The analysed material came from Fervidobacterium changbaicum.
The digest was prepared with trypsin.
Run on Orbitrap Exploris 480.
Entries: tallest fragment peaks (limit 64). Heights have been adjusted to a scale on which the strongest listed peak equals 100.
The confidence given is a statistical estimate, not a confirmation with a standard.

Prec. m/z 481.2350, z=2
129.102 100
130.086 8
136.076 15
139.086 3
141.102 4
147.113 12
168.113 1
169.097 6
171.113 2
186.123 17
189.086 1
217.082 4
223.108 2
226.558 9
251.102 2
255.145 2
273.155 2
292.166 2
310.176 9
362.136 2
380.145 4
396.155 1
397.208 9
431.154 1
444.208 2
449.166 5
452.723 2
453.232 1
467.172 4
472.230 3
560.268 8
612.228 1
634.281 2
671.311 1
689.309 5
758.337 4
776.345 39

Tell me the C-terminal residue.
It is lysine (K).

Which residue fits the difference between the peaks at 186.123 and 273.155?
Taking the difference yields 87.032, in agreement with serine (S), residue mass 87.032.

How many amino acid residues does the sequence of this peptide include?
Residues: 8.

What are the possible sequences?
GKSEYSYK [99%]

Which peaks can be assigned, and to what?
[(129.102, "y1-H2O"), (130.086, "y1-NH3"), (136.076, "Imm-Y"), (147.113, "y1"), (168.113, "b2-H2O"), (169.097, "b2-NH3"), (186.123, "b2"), (189.086, "internal SE-CO"), (217.082, "internal SE"), (223.108, "internal YS-CO"), (251.102, "internal YS"), (255.145, "b3-H2O"), (273.155, "b3"), (292.166, "y2-H2O"), (310.176, "y2"), (362.136, "internal SEY-H2O"), (380.145, "internal SEY"), (397.208, "y3"), (444.208, "y7-NH3 2+"), (452.723, "y7 2+"), (472.230, "precursor-H2O 2+"), (560.268, "y4"), (634.281, "b6-H2O"), (689.309, "y5"), (758.337, "y6-H2O"), (776.345, "y6")]

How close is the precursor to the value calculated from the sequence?
Error +0.2 ppm vs. calculated m/z 481.2349.

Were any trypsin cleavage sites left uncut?
1 skipped, after K2.

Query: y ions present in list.
y1, y2, y3, y4, y5, y6 and y7.